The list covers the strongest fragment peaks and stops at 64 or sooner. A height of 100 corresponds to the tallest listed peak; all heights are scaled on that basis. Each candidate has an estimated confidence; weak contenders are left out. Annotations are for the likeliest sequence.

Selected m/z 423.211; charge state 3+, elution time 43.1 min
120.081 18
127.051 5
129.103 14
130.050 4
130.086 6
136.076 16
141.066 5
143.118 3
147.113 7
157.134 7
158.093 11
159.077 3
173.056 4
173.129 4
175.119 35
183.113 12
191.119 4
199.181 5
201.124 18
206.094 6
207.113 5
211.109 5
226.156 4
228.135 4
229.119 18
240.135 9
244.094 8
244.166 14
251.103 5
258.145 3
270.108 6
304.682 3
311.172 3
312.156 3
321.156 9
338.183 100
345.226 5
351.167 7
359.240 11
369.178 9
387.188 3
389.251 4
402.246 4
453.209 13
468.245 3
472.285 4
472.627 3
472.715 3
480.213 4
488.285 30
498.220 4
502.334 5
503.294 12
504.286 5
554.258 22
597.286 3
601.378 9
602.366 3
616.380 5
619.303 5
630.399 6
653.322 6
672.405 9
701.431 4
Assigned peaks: 175.119 [y1], 338.183 [y2], 453.209 [y3], 554.258 [y4], 653.322 [y5], 229.119 [b2], 158.093 [y1-NH3], 321.156 [y2-NH3], 211.109 [b2-H2O], 468.245 [b5-H2O], 597.286 [b6-H2O], 201.124 [a2], 141.066 [internal GT-H2O], 159.077 [internal GT], 240.135 [internal VGT-H2O], 258.145 [internal VGT], 387.188 [internal EVGT], 136.076 [imm(Y)]
Shortlist:
1) VEVGTEVTDYR, near certain
Molecular formula: C54H86N14O21; Theoretical neutral mass: 1266.6092 Da; Matched intensity: 48%; Backbone bonds with an ion: 6 of 10; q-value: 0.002; Protein match: Acetyl-CoA carboxylase 1 (ACACA, Q13085); Position in protein: 1410-1420; Protein's organism: Homo sapiens; Residues whose order the peaks leave open: V1-E2, V3-E6

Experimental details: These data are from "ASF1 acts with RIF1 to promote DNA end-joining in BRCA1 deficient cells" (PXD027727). Sample organism: Homo sapiens. Conditions of this sample: strain: HEK293T; material: cells; genotype: SFB tag knock-in at endogenous RIF1 N-terminus; treatment: bait: SFB-RIF1; extract: soluble fraction, tandem affinity purification. Cleavage enzyme: trypsin. The instrument was Q Exactive HF, and the fragmentation method was HCD.